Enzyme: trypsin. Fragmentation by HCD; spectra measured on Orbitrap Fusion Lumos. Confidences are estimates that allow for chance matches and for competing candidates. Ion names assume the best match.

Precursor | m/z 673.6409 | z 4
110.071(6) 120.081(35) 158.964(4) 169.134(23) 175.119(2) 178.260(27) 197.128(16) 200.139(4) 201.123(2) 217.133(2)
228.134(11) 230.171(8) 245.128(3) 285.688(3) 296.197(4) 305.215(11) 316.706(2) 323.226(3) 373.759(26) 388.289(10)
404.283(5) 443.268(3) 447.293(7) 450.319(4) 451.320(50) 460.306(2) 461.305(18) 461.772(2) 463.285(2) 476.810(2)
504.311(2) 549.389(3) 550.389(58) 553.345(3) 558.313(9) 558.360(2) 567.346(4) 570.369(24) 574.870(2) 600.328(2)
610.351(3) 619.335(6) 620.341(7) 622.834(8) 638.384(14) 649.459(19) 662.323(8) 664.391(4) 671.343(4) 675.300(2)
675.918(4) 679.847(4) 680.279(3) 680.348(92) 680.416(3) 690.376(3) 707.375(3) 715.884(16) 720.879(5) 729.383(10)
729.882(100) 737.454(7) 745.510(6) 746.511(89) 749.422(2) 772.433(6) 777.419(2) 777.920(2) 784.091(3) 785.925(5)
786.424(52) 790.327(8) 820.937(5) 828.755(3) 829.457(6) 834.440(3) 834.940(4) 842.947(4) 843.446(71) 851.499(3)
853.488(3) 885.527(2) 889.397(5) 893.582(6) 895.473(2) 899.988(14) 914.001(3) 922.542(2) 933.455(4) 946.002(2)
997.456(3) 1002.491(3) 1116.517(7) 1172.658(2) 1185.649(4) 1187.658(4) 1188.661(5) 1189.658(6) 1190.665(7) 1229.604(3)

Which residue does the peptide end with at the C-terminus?
Lysine, i.e. K.

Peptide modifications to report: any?
Yes, this peptide carries a TMTpro tag on K2 and a TMTpro tag on K18.

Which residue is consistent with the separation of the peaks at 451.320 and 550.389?
The peaks are 99.069 apart, matching valine (V) with residue mass 99.068.

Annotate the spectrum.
[(110.07, "imm(H)"), (120.08, "imm(F)"), (169.13, "PV-CO internal"), (197.13, "PV internal"), (200.14, "LN-CO internal"), (217.13, "FP-CO internal"), (228.13, "LN internal"), (245.13, "FP internal"), (285.69, "b2++"), (296.20, "PVV internal"), (305.22, "tag ion"), (373.76, "y4++"), (443.27, "b5++"), (447.29, "y5++"), (451.32, "y1"), (550.39, "y2"), (553.35, "b2-NH3"), (558.31, "b7++"), (570.37, "b2"), (600.33, "b13+++"), (622.83, "b8++"), (649.46, "y3"), (671.34, "b9-H2O++"), (675.30, "PAFTEE internal"), (680.35, "b9++"), (720.88, "b10-H2O++"), (729.88, "b10++"), (746.51, "y4"), (777.42, "b11-H2O++"), (777.92, "b11-H2O++ isotope"), (786.42, "b11++"), (834.44, "b12-H2O++"), (834.94, "b12-NH3++"), (843.45, "b12++"), (853.49, "y12++"), (885.53, "b5"), (893.58, "y5"), (899.99, "b13++")]

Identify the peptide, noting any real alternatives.
HK(tmtpro)PAFTEEDVLNIFPVVK(tmtpro), probability 99%

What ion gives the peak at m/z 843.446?
m/z 843.446 is assigned as b12++, that is, the first 12 residues (HKPAFTEEDVLN), charge 2+.

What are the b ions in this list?
b2, b5, b7, b8, b9, b10, b11, b12 and b13.

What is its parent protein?
Clustered mitochondria protein homolog (Cluh, Q5SW19), residues 954 to 971.

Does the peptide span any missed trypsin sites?
None.